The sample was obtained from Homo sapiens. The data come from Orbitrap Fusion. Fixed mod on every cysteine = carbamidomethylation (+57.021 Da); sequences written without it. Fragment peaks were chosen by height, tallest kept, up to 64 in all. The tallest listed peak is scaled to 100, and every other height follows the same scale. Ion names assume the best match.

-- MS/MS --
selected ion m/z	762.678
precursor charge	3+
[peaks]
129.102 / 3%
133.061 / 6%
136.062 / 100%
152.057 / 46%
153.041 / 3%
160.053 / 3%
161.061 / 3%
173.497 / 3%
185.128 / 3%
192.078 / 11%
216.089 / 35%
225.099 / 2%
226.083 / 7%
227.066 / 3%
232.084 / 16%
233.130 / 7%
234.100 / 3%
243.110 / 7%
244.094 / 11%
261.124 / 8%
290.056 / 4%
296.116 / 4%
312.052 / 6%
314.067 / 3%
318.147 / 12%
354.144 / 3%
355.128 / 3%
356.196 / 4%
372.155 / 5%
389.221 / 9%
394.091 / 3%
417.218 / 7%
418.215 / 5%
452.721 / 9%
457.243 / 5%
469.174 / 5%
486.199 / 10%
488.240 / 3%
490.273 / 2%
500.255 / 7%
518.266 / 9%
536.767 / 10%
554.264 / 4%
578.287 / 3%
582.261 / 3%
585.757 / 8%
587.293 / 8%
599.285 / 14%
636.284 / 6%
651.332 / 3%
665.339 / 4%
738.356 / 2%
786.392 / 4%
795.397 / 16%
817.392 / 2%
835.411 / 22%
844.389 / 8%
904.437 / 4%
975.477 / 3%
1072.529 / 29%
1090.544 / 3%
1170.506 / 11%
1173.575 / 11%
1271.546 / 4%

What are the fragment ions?
y1 +R[Label:13C(6)15N(4)] 185.128, y4 +SQG 457.243, y6 +GH 651.332, y7 +S 738.356, y8 +P 835.411, y8²⁺ 418.215, y11 +PAS[Phospho] 1170.506, y11²⁺ 585.757, y12 +T 1271.546, y12²⁺ 636.284, y16²⁺ 844.389, b2 +DQ 244.094, b3 +Q 372.155, b4 +N 486.199, b5 +L 599.285, y8-H2O 817.392, y9-H3PO4 904.437, y9-H3PO4²⁺ 452.721, y10-H3PO4 975.477, y10-H3PO4²⁺ 488.240, y11-H3PO4 1072.529, y11-H3PO4²⁺ 536.767, y12-H3PO4 1173.575, y12-H3PO4²⁺ 587.293, y14-H3PO4²⁺ 665.339, y16-H3PO4²⁺ 795.397, b2-H2O 226.083, b2-NH3 227.066, b3-H2O 354.144, b3-NH3 355.128, b4-NH3 469.174, b5-NH3 582.261, int HS 225.099, int PY-CO 233.130, int QN 243.110, int PY 261.124, int PYG 318.147, int QNL 356.196, int PYGV 417.218, int PYGVT 518.266

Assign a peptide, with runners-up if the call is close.
DQQNLPYGVTPAS[Phospho]PSGHSQGR[Label:13C(6)15N(4)]
Certainty: confident, 99%